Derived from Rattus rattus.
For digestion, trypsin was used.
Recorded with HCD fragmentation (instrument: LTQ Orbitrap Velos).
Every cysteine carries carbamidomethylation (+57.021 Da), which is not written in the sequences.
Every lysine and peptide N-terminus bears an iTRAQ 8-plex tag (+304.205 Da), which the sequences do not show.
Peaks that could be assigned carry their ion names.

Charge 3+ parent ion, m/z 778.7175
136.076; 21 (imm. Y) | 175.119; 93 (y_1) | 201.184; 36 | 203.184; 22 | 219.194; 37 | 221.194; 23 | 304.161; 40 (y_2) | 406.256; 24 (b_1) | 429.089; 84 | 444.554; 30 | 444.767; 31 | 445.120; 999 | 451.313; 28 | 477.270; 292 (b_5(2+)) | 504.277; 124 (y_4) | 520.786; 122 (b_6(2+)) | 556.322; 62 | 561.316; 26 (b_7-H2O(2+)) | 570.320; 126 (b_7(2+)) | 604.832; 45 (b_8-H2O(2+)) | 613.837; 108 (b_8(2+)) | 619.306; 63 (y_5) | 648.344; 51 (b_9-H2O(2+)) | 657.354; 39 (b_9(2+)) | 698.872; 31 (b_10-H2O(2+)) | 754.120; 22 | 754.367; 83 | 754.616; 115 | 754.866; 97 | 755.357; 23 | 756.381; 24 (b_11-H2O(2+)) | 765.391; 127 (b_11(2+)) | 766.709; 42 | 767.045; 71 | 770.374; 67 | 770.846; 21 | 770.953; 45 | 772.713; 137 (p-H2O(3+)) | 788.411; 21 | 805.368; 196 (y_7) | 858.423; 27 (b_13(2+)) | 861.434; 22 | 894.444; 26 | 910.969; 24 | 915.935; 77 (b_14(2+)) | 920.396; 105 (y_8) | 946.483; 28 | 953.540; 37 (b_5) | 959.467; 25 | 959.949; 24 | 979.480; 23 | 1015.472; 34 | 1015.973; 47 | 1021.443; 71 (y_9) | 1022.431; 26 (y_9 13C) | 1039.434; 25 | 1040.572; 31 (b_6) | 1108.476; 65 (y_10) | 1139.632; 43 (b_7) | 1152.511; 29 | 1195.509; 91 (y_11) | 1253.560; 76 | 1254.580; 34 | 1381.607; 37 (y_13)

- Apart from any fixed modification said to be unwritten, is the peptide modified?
  No, none.

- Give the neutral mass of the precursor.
  (m/z − 1.00728) × 3 = 2333.131 Da.

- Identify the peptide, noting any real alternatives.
  TRLYDSVSSTDGEDSLER
Reliability: firm, 99%

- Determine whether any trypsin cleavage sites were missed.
  The enzyme failed to cut after R2, giving a count of 1.